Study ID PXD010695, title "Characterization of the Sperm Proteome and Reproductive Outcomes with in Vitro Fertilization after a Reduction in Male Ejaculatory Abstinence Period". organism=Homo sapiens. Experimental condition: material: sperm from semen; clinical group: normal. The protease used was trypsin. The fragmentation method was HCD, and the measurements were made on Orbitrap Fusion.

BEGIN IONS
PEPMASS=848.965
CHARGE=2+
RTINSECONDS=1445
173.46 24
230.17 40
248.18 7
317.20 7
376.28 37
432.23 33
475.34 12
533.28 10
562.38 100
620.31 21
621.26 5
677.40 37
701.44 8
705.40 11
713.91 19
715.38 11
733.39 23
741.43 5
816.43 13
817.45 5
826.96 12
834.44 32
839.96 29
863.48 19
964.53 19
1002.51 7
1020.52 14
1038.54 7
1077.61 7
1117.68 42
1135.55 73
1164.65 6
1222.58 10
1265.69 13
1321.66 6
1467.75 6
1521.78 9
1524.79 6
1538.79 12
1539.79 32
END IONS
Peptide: (tmt)-SDTSLTWN(deam)SVK(tmt), 99%
Mods: a TMT 6/10/11-plex tag on the N-terminus, deamidation on N8 and a TMT 6/10/11-plex tag on K11 | Chemical formula: C69[13C]8H123N15[15N]2O25 | Theoretical neutral mass: 1695.9085 Da | Source protein: Lactotransferrin (LTF, P02788) | Protein's organism: Homo sapiens | Neutral mass: 1695.915 Da | Stretches of unproven order: none
Peak annotations: 562.38 is y3, 1135.55 is b8, 230.17 is intact tag, 677.40 is y4, 376.28 is y1, 432.23 is b2, 834.44 is b6, 839.96 is precursor-H2O²⁺, 733.39 is b5, 620.31 is b4, 964.53 is y6, 863.48 is y5, 1020.52 is b7, 1265.69 is y9, 816.43 is b6-H2O, 475.34 is y2, 705.40 is a5, 715.38 is b5-H2O, 1222.58 is b9, 533.28 is b3, 1077.61 is y7, 317.20 is b1, 1002.51 is b7-H2O, 1321.66 is b10, 1164.65 is y8